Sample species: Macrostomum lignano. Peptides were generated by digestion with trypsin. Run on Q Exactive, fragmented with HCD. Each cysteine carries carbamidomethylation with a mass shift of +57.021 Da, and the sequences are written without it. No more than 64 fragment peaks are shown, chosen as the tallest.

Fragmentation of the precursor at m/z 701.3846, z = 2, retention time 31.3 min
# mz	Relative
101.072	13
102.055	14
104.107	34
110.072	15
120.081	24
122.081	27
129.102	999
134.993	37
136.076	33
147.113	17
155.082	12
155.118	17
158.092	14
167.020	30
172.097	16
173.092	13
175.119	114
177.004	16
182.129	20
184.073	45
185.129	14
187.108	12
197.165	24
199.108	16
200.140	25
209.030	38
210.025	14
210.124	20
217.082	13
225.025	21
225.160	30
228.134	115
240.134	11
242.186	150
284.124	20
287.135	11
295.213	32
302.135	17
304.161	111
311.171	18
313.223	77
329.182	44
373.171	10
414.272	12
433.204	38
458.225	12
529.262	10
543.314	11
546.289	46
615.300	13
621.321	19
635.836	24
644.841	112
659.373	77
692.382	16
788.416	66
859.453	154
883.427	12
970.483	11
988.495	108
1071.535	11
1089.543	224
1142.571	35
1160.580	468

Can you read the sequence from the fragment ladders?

The precursor appears at m/z 701.3846 with charge 2+; its neutral mass is 1400.755 Da.

Reading the y ions from the C-terminus, with water plus a proton (19.018) as the start:
y1 175.119: +156.101 = R
y2 304.161: +129.042 = E
y3 433.204: +129.043 = E
y4 546.289: +113.085 = L/I
y5 659.373: +113.084 = L/I
y6 788.416: +129.043 = E
y7 859.453: +71.037 = A
y8 988.495: +129.042 = E
y9 1089.543: +101.048 = T
y10 1160.580: +71.037 = A
From the last y ion up to MH+: 241.18 = possibly K + L/I

The b-ion series, read from the N-terminus, with a start of 1.007 (one proton):
b2 242.186: +241.179 = possibly K + L/I
b3 313.223: +71.037 = A
b4 414.272: +101.049 = T
b5 543.314: +129.042 = E

These steps get as far as <241.179>ATEAELLEER, leaving the gaps open. L = Leu or Ile.

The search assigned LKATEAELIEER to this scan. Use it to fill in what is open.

241.179 = LK (calculated 241.179)
The peptide's calculated mass is 1400.751 Da.

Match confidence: firm
Matched peaks:
m/z 1160.580: y_10
m/z 1089.543: y_9
m/z 859.453: y_7
m/z 242.186: b_2
m/z 175.119: y_1
m/z 644.841: y_11++
m/z 304.161: y_2
m/z 988.495: y_8
m/z 313.223: b_3
m/z 659.373: y_5
m/z 788.416: y_6
m/z 546.289: y_4
m/z 433.204: y_3
m/z 1142.571: y_10-H2O
m/z 295.213: b_3-H2O
m/z 225.160: b_2-NH3
m/z 200.140: KA internal
m/z 635.836: y_11-H2O++
m/z 284.124: ATE-H2O internal
m/z 302.135: ATE internal
m/z 692.382: parent-H2O++
m/z 158.092: y_1-NH3
m/z 102.055: imm(E)
m/z 173.092: AT internal
m/z 414.272: b_4
m/z 155.082: AT-H2O internal
m/z 970.483: y_8-H2O
m/z 287.135: y_2-NH3
m/z 543.314: b_5
m/z 1071.535: y_9-H2O
m/z 529.262: y_4-NH3
m/z 373.171: ATEA internal